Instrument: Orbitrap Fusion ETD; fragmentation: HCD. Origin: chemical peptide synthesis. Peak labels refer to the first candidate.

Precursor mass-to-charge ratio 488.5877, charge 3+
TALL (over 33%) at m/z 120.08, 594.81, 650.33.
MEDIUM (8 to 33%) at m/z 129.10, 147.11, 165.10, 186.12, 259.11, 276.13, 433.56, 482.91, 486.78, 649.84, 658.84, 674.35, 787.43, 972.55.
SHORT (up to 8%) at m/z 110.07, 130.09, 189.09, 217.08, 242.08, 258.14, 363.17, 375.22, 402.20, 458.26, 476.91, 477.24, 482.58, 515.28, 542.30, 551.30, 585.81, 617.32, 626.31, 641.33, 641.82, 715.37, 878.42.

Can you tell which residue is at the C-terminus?
K (lysine).

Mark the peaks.
147.11 = y(1) +K, 375.22 = y(3) +VE, 617.32 = y(5) +NQ, 674.35 = y(6) +G, 787.43 = y(7) +I, 458.26 = y(8) 2+ +K, 972.55 = y(9) +G, 486.78 = y(9) 2+, 551.30 = y(10) 2+ +E, 658.84 = y(12) 2+ +QS, 276.13 = b(2) +FQ, 363.17 = b(3) +S, 129.10 = y(1)-H2O, 130.09 = y(1)-NH3, 258.14 = y(2)-H2O, 542.30 = y(10)-H2O 2+, 649.84 = y(12)-H2O 2+, 259.11 = b(2)-NH3, 585.81 = b(11)-H2O 2+, 650.33 = b(12)-H2O 2+, 482.58 = parent-H2O 3+, 482.91 = parent-NH3 3+, 186.12 = int(GK), 189.09 = int(SE-CO), 217.08 = int(SE), 402.20 = int(SEGK), 120.08 = imm. F

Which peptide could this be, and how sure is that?
FQSEGKIGNQVEK [0.99]

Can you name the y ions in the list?
y1, y3, y5, y6, y7, y8, y9, y10 and y12.